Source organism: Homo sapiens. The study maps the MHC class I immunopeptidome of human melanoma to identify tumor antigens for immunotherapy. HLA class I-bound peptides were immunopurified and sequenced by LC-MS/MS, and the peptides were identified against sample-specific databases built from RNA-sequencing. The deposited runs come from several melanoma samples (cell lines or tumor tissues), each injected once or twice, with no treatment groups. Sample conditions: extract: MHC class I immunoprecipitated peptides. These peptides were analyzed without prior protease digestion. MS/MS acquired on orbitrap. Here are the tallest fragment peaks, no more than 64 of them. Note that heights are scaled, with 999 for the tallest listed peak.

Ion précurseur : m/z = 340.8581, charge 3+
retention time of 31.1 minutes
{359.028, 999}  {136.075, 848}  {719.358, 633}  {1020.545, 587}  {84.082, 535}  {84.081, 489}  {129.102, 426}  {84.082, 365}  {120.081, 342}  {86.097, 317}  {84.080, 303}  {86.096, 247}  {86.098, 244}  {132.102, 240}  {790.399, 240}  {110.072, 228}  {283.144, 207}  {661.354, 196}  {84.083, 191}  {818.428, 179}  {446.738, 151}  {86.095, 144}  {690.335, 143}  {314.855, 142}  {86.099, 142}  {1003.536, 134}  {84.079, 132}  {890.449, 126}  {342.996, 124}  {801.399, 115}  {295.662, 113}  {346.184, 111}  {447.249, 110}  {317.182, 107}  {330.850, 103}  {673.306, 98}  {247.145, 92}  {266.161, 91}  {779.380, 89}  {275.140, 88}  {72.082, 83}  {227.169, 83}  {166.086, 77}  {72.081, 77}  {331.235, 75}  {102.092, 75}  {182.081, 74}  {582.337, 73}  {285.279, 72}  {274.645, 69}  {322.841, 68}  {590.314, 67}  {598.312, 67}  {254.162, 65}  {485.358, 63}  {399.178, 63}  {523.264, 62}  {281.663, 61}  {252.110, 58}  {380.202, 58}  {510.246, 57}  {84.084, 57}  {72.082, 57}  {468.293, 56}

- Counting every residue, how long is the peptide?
  8 amino acid residues.

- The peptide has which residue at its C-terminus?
  Leucine or isoleucine, L/I.

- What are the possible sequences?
  KYFNHKAL (prob. 99%)

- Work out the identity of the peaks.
  imm K-NH3 84.08, imm L/I 86.10, imm H 110.07, imm F 120.08, y1+ 132.10, imm Y 136.08, b2-NH3+ 275.14, y3+ 331.24, internal-NHK 380.20, internal-FNH 399.18, y7++ 446.74, y4+ 468.29, y5+ 582.34, b5-NH3+ 673.31, b5+ 690.34, b6-NH3+ 801.40, b6+ 818.43

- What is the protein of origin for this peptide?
  Ubiquitin-like modifier-activating enzyme 6 (UBA6, A0AVT1), residues 709 to 716.

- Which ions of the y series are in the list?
  y1, y3, y4, y5 and y7.